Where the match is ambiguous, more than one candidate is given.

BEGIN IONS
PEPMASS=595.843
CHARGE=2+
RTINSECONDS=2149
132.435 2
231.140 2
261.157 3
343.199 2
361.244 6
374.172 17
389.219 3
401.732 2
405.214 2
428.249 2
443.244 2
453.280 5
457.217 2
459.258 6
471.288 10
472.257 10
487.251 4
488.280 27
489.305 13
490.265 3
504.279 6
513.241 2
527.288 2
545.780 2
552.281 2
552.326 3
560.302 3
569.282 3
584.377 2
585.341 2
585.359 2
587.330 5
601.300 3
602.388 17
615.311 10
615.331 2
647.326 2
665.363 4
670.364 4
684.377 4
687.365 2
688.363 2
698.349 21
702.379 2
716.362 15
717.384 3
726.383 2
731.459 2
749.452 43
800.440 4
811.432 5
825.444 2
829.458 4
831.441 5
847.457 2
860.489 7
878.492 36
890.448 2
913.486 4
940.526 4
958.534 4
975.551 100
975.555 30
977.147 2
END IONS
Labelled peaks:
mz,ion
361.244,y3 +TLK
489.305,y4 +Q
602.388,y5 +L
749.452,y6 +F
878.492,y7 +E
975.551,y8 +P
488.280,y8(2+)
552.326,y9(2+) +K
702.379,b6
471.288,y4-H2O
584.377,y5-H2O
585.359,y5-NH3
860.489,y7-H2O
684.377,b6-H2O
913.486,b8-H2O
587.330,p-NH3(2+)
261.157,int FL
343.199,int LQT
374.172,int PEF
389.219,int FLQ
487.251,int PEFL
490.265,int FLQT
615.311,int PEFLQ
716.362,int PEFLQT
Likeliest peptide: SKPEFLQTLK
P(correct): 99%
Chemical formula: C55H91N13O16
Matched intensity: 67%
Bond coverage: 7 of 9
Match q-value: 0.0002
Order not fixed by the main ion series: T8-K10

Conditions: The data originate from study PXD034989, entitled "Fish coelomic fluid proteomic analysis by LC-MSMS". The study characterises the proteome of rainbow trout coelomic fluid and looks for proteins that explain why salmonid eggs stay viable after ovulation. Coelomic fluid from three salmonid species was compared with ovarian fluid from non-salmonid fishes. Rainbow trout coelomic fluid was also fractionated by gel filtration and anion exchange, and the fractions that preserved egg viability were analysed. Protease: trypsin. The measurements were made on timsTOF Pro.